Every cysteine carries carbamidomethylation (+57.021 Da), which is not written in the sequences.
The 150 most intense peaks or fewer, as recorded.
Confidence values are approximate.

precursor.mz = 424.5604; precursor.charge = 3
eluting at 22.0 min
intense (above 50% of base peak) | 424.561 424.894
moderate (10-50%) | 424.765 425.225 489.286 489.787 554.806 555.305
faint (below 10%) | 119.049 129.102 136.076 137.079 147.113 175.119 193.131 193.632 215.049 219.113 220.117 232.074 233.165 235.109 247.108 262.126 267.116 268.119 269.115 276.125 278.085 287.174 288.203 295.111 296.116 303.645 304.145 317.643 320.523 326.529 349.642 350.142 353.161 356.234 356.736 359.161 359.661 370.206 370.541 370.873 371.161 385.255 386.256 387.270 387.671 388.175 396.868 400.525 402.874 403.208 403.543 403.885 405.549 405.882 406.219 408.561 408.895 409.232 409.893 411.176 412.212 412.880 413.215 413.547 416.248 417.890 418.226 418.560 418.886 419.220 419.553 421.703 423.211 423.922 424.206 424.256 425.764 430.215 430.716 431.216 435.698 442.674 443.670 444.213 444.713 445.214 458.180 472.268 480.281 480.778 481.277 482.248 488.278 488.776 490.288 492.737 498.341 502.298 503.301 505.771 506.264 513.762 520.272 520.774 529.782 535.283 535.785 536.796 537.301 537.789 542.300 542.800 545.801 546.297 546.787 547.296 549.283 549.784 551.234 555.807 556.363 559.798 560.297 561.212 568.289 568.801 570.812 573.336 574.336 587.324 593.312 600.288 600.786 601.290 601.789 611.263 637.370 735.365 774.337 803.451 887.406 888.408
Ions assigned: {"175.119": "y1+", "288.203": "y2+", "385.255": "y3+", "193.131": "y3++", "498.341": "y4+", "356.234": "y6++", "489.286": "y8++", "326.529": "y8+++", "554.806": "y9++", "370.206": "y9+++", "295.111": "b2+", "561.212": "b4+", "359.161": "b5++", "774.337": "b6+", "387.671": "b6++", "444.213": "b7++", "492.737": "b8++", "549.283": "b9++", "416.248": "y7-NH3++", "480.281": "y8-H2O++", "480.778": "y8-NH3++", "545.801": "y9-H2O++", "546.297": "y9-NH3++", "435.698": "b7-NH3++", "267.116": "a2+", "418.560": "parent-H2O+++", "418.886": "parent-NH3+++", "424.561": "parent+++", "423.211": "int(EHR)", "136.076": "immonium Y", "137.079": "immonium Y M+1", "193.632": "y3++ M+1", "268.119": "a2+ M+1", "296.116": "b2+ M+1", "356.736": "y6++ M+1", "359.661": "b5++ M+1", "370.541": "y9+++ M+1", "370.873": "y9+++ M+2", "386.256": "y3+ M+1", "388.175": "b6++ M+1", "419.220": "parent-NH3+++ M+1", "419.553": "parent-NH3+++ M+2", "424.894": "parent+++ M+1", "425.225": "parent+++ M+2", "444.713": "b7++ M+1", "445.214": "b7++ M+2", "481.277": "y8-NH3++ M+1", "489.787": "y8++ M+1", "490.288": "y8++ M+2", "549.784": "b9++ M+1", "555.305": "y9++ M+1", "555.807": "y9++ M+2"}
Assignment: YMEHRGLPLR
Chance of being right: 0.99
PTMs: none | Error: -0.9 ppm | Share of listed intensity explained: 87% | Bonds covered: 8 of 9 | Order not fixed by the main ion series: E3-H4

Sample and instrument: The sample: run type: standard. These are HCD spectra. The sample consists of synthetic peptides.